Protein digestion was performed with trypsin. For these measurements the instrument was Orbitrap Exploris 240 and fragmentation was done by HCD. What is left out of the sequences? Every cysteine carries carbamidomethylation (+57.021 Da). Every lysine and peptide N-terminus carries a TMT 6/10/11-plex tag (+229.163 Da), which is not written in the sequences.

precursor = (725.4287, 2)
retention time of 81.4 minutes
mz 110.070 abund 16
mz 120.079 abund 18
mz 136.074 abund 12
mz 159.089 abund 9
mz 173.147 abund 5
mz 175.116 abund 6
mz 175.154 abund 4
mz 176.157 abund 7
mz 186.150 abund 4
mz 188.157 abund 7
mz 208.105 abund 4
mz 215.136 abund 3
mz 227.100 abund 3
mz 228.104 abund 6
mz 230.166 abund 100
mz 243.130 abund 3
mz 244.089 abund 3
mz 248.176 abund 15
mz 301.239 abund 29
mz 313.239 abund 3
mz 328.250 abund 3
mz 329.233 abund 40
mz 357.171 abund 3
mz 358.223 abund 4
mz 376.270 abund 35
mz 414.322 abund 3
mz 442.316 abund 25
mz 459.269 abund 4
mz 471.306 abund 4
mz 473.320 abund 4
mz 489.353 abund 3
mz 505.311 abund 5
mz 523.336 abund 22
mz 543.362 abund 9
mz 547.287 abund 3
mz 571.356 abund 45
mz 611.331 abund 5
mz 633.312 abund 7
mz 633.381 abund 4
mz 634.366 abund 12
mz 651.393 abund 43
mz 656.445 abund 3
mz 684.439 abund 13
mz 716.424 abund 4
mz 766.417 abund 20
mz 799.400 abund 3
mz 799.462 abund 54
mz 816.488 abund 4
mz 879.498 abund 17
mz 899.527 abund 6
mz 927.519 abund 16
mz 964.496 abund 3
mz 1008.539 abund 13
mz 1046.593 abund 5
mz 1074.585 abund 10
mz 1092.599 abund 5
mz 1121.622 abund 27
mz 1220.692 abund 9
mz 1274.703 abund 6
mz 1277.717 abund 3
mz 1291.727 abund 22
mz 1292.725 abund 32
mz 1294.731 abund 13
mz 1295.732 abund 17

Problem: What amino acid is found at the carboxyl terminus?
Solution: Residue: lysine (K).

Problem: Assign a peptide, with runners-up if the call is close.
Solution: VLELDQFK
Chance of being right: 99%

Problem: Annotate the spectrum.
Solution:
120.079  Imm-F
215.136  internal-LE-CO
230.166  cleaved tag
243.130  internal-LE
244.089  internal-DQ
301.239  a1
329.233  b1
357.171  internal-LDQ
376.270  y1
414.322  a2
442.316  b2
523.336  y2
543.362  a3
571.356  b3
633.381  y3-H2O
634.366  y3-NH3
651.393  y3
656.445  a4
684.439  b4
716.424  parent-H2O^2+
766.417  y4
799.462  b5
879.498  y5
899.527  a6
927.519  b6
1008.539  y6
1046.593  a7
1074.585  b7
1121.622  y7

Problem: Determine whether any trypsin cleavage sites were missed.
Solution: There are none.

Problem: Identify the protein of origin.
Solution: X-ray repair cross-complementing protein 6 (Xrcc6, P23475), residues 114 to 121.

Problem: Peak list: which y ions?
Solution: y1, y2, y3, y4, y5, y6 and y7.